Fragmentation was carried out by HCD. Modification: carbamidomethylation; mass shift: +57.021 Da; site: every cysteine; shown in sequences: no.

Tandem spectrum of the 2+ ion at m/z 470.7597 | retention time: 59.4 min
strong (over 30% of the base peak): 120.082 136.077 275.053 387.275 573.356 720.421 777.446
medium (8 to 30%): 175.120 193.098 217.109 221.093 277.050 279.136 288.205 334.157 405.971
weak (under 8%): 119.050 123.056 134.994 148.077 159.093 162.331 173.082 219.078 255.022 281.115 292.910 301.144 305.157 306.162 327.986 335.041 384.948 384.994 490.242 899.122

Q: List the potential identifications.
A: YGFWVIR
Confidence in the match: firm, 99%

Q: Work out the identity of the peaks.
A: 175.120 (y1), 288.205 (y2), 387.275 (y3), 573.356 (y4), 720.421 (y5), 777.446 (y6), 221.093 (b2), 193.098 (a2), 306.162 (internal-FW-28), 334.157 (internal-FW), 120.082 (imm. F), 136.077 (imm. Y), 159.093 (imm. W)

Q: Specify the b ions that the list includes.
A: b2.

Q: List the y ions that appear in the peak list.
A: y1, y2, y3, y4, y5 and y6.